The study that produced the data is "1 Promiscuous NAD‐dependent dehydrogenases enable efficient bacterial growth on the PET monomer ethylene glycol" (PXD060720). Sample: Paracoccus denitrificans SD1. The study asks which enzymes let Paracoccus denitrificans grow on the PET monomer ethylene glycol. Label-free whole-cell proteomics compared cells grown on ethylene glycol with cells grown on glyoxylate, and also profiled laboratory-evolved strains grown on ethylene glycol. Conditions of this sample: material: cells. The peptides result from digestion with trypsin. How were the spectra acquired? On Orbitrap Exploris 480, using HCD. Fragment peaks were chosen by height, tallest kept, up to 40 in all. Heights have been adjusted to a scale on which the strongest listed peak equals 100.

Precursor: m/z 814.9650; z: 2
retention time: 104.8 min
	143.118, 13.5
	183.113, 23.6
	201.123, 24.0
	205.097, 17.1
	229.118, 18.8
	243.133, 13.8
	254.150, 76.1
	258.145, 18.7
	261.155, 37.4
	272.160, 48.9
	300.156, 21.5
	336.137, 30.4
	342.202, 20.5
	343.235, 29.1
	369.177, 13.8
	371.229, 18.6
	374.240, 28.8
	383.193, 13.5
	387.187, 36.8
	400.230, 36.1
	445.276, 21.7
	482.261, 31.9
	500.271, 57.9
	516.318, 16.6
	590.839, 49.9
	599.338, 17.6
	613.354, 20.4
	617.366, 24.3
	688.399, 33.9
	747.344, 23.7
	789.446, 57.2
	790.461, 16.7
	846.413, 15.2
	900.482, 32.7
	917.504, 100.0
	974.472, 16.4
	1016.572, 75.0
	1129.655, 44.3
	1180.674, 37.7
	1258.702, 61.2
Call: ISAVELVQTATAALGGK (99%)
Modified residues: none | Monoisotopic mass: 1627.9145 Da | Precursor mass error: +0.6 ppm | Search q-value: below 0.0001 | Source protein: Alanine--tRNA ligase (alaS, A1AZL6) | Residues: 835-851 | Organism: Paracoccus denitrificans | Measured neutral mass: 1627.915 Da | Residues whose order the peaks leave open: I1-S2, G15-K17
Labelled peaks:
261.155,y3
374.240,y4
445.276,y5
516.318,y6
617.366,y7
688.399,y8
789.446,y9
917.504,y10
1016.572,y11
1129.655,y12
1258.702,y13
201.123,b2
272.160,b3
371.229,b4
500.271,b5
613.354,b6
900.482,y10-NH3
183.113,b2-H2O
254.150,b3-H2O
482.261,b5-H2O
343.235,a4
229.118,int(VE)
243.133,int(EL)
300.156,int(AVE)
342.202,int(VEL)
Likely interfering peptide: EKETLESILADIGAGAVMTDPAGR (3+), giving b2 258.145, b3 387.187, y4 400.230, y7 747.344, y8 846.413, y10 974.472